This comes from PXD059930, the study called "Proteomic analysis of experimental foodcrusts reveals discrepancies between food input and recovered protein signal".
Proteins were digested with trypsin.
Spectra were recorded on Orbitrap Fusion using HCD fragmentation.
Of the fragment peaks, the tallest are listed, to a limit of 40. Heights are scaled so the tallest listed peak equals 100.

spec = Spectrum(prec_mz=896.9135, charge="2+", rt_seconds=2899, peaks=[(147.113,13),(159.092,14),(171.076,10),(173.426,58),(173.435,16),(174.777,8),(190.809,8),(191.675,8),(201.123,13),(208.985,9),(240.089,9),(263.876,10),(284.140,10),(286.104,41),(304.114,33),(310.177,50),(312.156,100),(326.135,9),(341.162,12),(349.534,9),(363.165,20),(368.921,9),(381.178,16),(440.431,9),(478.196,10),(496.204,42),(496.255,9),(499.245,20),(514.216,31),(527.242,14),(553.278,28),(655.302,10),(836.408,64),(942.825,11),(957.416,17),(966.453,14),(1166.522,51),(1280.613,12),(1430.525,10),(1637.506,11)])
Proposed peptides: {"[Gln->pyro-Glu]-QVTSDISNEPWGWYK": 0.99}
Formula: C83H113N19O26
Theoretical neutral mass: 1791.8104 Da
Error: +1.1 ppm
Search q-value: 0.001
Stretches of unproven order: Q1-T3, S4-D5, S7-E9, P10-W11
Peak annotations: y1 at 147.11, imm W at 159.09, int VT at 201.12, int PW at 284.14, int TSD-H2O at 286.10, int TSD at 304.11, y2 at 310.18, b3 at 312.16, int PWG at 341.16, b4-H2O at 381.18, b5-H2O at 496.20, y3 at 496.26, b5 at 514.22, int PWGW at 527.24, y4 at 553.28, y6 at 836.41, b9 at 957.42, y9 at 1166.52